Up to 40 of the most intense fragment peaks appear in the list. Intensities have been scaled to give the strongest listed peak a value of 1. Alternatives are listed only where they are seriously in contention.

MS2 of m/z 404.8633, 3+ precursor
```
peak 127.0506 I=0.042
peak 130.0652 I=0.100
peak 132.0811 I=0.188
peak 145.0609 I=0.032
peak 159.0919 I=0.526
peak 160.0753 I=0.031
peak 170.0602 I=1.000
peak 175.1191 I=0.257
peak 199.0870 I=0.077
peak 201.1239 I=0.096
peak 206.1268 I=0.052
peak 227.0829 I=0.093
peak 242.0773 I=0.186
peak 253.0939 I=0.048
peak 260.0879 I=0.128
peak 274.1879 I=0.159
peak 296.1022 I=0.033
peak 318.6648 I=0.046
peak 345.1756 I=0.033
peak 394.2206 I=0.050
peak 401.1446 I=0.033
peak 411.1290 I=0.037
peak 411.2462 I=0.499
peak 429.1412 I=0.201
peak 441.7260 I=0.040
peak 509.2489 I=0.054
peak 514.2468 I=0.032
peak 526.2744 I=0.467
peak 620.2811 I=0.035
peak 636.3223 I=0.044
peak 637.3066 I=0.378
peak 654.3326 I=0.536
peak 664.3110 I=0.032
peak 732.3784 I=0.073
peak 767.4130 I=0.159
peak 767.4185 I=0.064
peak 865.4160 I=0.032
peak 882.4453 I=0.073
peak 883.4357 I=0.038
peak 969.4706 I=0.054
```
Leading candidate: WGSDLQDHVR 0.99
Mods: none | Monoisotopic mass: 1211.5683 Da | Error: -0.2 ppm | Matched intensity: 62% | Bonds covered: 8 of 9 | Measured neutral mass: 1211.568 Da | Termini: one end was not made by the enzyme | Residues the ladder does not order: W1-G2
Assigned peaks:
654.3326 y5
159.0919 Imm-W
411.2462 y3
526.2744 y4
637.3066 y5-NH3
175.1191 y1
242.0773 int. GSD-H2O
274.1879 y2
260.0879 int. GSD
882.4453 y7
767.4185 y6
969.4706 y8
509.2489 y4-NH3
206.1268 y3^2
394.2206 y3-NH3
253.0939 int. DH
318.6648 y5-H2O^2
636.3223 y5-H2O
127.0506 int. GS-H2O
441.7260 y7^2
145.0609 int. GS
865.4160 y7-NH3

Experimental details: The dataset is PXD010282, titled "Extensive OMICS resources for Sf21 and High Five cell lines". Species listed for the study: Spodoptera frugiperda and Trichoplusia ni. Sample conditions: strain: High Five; material: cells; extract: tryptic peptides, high pH reversed-phase prefractionated; method: MaxQuant Andromeda peak list, HCD FTMS. Cleaved with trypsin. Peaks come from MaxQuant's processed lists, in which most multiply charged fragments are given as 1+.